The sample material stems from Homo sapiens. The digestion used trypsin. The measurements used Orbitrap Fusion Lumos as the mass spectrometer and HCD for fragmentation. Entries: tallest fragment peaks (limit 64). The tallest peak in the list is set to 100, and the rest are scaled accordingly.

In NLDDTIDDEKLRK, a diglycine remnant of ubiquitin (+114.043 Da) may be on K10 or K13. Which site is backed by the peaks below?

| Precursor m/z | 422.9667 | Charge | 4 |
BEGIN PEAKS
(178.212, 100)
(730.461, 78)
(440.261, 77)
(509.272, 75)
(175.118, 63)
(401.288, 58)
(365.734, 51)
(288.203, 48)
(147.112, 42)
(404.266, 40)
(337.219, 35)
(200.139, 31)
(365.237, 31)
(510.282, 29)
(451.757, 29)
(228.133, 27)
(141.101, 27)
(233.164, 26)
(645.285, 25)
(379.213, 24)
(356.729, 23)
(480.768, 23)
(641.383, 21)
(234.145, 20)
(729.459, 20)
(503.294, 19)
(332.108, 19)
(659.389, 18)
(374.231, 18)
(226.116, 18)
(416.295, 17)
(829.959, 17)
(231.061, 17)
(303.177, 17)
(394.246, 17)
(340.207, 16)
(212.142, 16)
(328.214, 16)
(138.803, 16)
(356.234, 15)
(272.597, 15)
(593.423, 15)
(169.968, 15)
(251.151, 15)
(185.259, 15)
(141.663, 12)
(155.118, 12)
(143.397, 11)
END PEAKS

Position of the modification: K10. Written out: NLDDTIDDEK[+114.0429]LRK. The evidence from y(1) at 147.112 and y(3) at 416.295 fits K10 and not K13.

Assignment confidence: 0.98
Fragment annotation:
y(1): 147.112
y(3): 416.295
y(5)^2+: 394.246
y(6)^2+: 451.757
y(7)^2+: 509.272
b(2): 228.133
a(2): 200.139